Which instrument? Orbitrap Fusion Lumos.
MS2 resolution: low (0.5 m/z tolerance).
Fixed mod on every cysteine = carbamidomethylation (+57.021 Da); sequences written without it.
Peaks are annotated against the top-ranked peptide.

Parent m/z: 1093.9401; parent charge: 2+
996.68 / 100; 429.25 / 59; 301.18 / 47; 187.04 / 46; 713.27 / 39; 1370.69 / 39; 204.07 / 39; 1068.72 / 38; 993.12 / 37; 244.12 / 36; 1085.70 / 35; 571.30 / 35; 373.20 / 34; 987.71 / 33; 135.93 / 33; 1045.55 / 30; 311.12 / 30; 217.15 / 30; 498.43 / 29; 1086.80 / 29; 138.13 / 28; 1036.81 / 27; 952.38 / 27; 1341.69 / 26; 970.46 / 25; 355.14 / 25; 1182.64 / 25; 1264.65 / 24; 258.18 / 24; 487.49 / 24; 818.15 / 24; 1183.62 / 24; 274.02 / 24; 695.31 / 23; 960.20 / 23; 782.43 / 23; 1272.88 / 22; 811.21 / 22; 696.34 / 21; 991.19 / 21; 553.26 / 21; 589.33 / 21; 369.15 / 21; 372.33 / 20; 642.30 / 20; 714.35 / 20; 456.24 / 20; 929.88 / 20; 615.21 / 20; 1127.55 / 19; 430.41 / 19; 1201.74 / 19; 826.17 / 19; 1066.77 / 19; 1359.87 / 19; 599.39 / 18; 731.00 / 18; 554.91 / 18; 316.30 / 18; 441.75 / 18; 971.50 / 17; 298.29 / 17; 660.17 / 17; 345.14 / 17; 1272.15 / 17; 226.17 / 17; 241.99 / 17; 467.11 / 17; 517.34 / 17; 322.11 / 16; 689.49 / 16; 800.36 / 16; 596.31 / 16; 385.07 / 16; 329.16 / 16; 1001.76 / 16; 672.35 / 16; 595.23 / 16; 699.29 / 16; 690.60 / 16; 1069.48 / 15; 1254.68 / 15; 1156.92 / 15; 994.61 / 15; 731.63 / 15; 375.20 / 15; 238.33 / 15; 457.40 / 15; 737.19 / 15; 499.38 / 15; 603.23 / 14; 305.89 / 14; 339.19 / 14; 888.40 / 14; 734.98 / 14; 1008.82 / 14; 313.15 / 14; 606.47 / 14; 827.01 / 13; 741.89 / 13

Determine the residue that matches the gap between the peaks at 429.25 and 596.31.
The gap comes to 167.06. The residue that fits is serine (S) with phosphorylation, residue mass 167.00.

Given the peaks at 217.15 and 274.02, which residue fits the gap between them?
Between the peaks lies a gap of 56.87, matching glycine (G), for which the residue mass is 57.02.

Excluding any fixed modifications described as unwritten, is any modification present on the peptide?
Modified: yes (phosphorylation on S18).

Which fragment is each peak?
244.12 y2
301.18 y3
372.33 y4
429.25 y5
596.31 y6
811.21 y8
1068.72 y11
217.15 b2
274.02 b3
589.33 b6
660.17 b7
818.15 b9
226.17 y2-H2O
599.39 y7-H3PO4
970.46 y11-H3PO4
385.07 b4-H2O
571.30 b6-H2O
642.30 b7-H2O
800.36 b9-H2O
375.20 a4
713.27 y8-H3PO4 or b8-H2O
430.41 y5 isotope
971.50 y11-H3PO4 isotope

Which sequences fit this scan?
SEGEGEAASADDGSLNTS[Phospho]GAGPK
Estimated confidence: fairly high, 95%